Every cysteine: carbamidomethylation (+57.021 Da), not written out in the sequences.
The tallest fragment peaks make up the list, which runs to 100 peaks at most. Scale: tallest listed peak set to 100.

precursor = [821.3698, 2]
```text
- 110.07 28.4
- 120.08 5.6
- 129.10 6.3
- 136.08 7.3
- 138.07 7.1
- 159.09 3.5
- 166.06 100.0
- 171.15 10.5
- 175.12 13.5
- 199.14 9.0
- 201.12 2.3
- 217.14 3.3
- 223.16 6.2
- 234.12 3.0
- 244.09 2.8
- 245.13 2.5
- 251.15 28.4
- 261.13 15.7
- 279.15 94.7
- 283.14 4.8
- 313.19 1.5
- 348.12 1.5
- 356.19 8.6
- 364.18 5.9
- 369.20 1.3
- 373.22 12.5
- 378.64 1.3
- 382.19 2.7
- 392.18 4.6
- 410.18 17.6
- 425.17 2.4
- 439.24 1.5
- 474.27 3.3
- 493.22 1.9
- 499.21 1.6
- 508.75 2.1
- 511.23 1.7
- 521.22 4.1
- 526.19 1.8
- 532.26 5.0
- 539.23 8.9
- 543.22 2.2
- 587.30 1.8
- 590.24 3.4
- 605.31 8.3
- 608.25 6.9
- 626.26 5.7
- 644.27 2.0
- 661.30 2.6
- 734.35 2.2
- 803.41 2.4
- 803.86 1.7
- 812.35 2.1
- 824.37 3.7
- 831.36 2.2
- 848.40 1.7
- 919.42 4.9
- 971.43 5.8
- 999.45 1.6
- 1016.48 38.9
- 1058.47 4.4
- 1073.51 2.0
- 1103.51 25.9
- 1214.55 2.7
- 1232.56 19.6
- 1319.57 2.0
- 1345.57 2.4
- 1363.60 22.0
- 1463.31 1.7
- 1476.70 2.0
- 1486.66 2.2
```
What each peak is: [(110.07, "Imm-H"), (138.07, "a1"), (166.06, "b1"), (175.12, "y1"), (217.14, "int(LM-CO)"), (244.09, "int(NE)"), (245.13, "int(LM)"), (251.15, "a2"), (261.13, "b2-H2O"), (279.15, "b2"), (283.14, "int(PAN)"), (348.12, "int(MES)"), (356.19, "y3-NH3"), (373.22, "y3"), (382.19, "a3"), (392.18, "b3-H2O"), (410.18, "b3"), (474.27, "y4"), (508.75, "y9^2+"), (511.23, "a4"), (521.22, "b4-H2O"), (539.23, "b4"), (543.22, "int(PANEM)"), (587.30, "y5-H2O"), (605.31, "y5"), (608.25, "b5-H2O"), (626.26, "b5"), (644.27, "int(PANEMT)"), (734.35, "y6"), (831.36, "y7-NH3"), (848.40, "y7"), (919.42, "y8"), (999.45, "y9-NH3"), (1016.48, "y9"), (1103.51, "y10"), (1214.55, "y11-H2O"), (1232.56, "y11"), (1363.60, "y12")]
Best candidate: [Formyl]-HLMESPANEMTPTR [highly likely, 90%]
Monoisotopic mass: 1640.7287 Da
Precursor mass error: -2.2 ppm
Explained intensity: 82%
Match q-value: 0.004
From protein: Cytosol aminopeptidase (Lap3, Q9CPY7)
Protein positions: 201-214
Order taken from the database: P12-T13

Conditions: Material from Mus musculus was analysed. Sample conditions: material: small intestine-derived extracellular vesicles; treatment: high-fat diet; extract: ultracentrifugation and sucrose cushion EV pellet. Peptides were produced with trypsin as the protease. Tandem mass spectra were obtained on Q Exactive HF.